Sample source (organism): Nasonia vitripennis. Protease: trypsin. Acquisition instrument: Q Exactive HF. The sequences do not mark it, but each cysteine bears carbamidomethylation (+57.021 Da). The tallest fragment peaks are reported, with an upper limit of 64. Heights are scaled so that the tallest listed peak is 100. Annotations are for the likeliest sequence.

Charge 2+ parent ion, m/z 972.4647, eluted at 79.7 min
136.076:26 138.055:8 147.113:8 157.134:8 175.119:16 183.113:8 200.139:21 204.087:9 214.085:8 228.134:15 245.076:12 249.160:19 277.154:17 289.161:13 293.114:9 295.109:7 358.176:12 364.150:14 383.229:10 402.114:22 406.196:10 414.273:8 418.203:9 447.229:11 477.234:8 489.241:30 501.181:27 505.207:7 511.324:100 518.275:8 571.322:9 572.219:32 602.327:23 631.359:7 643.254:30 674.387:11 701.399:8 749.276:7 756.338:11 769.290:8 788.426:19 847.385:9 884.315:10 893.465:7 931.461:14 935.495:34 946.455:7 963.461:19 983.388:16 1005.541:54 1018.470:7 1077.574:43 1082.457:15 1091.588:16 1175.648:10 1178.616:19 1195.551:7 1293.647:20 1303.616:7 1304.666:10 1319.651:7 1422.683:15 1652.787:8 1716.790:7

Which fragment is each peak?
175.119 (y1); 200.139 (a2); 228.134 (b2); 289.161 (y2); 358.176 (b3-NH3); 418.203 (y3); 489.241 (y4); 505.207 (b4-NH3); 602.327 (y5); 701.399 (y6); 749.276 (b6-NH3); 788.426 (y7); 935.495 (y8); 963.461 (p-H2O^2); 1091.588 (y10); 1178.616 (y11); 1293.647 (y12); 1422.683 (y13); 1652.787 (y15-CH4SO); 1716.790 (y15)

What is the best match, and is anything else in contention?
QVFM[+15.9949]EDSGVFSVIAENR
Chance of being right: 0.99